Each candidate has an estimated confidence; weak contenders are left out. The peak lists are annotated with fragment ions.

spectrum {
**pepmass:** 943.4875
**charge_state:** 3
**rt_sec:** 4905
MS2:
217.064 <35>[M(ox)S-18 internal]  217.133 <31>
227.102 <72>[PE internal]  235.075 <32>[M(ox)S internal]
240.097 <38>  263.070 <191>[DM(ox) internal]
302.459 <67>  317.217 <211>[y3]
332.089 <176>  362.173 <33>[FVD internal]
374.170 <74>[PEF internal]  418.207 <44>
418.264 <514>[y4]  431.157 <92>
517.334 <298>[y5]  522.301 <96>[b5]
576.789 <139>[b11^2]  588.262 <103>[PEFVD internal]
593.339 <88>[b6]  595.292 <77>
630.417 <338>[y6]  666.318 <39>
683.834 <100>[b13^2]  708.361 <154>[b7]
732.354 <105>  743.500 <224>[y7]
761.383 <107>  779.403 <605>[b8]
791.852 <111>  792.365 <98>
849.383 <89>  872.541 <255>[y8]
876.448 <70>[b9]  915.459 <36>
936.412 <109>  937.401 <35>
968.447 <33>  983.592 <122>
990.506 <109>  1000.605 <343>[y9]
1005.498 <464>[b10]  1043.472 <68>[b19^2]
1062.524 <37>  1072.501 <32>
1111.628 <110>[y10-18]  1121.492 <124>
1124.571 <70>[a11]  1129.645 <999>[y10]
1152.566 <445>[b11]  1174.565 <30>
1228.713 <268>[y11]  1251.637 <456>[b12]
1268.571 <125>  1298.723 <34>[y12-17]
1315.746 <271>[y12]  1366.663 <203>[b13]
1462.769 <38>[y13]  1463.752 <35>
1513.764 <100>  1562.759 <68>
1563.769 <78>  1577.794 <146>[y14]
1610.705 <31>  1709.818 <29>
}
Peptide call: LASIHADAPEFVDM(ox)SVEQEILVTGIK
Probability: 99%
Alternatives: -
Molecular formula: C125H202N30O42S
Theoretical neutral mass: 2827.4314 Da
Mass error: +3.3 ppm
Matched intensity: 77%
Bond coverage: 19 of 25
Organism: Nasonia vitripennis
Stretches of unproven order: L1-H5, G24-K26

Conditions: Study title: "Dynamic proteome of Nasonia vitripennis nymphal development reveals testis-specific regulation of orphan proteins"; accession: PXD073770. This one is from Nasonia vitripennis. The proteins were cleaved with trypsin. Acquisition instrument: Q Exactive HF.